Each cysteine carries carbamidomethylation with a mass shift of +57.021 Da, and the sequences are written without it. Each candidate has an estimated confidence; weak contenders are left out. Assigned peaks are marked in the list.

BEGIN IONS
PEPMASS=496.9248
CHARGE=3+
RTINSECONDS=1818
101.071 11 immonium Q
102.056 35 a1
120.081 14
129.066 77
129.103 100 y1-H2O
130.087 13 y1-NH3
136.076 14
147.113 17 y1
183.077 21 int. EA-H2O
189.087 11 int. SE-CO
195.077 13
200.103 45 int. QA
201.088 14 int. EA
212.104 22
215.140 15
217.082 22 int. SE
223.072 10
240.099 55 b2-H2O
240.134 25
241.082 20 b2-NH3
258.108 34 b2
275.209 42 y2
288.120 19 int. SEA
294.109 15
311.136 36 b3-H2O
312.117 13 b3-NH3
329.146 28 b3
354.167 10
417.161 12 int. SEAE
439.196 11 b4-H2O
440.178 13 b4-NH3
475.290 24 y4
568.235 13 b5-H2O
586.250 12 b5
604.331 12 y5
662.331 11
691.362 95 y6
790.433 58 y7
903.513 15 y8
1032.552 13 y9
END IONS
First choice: EQAQEIVSEAEKK
How sure: 99%
Also possible: nothing close
Modified residues: none
Formula: C62H105N17O25
Error: +3.9 ppm
Share of listed intensity explained: 78%
Backbone bonds with an ion: 10 of 12
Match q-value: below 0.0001
Protein match: Flagellar assembly protein FliH (HMPREF9195_02250, A0AA87TE16)
Residues: 106-118
Observed mass: 1487.753 Da
Order not fixed by the main ion series: E1-Q2, A10-E11

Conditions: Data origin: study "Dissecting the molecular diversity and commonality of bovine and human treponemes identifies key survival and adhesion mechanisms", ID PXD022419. Recorded for this sample: material: cell pellet. Proteins were digested with trypsin. Measured on Q Exactive.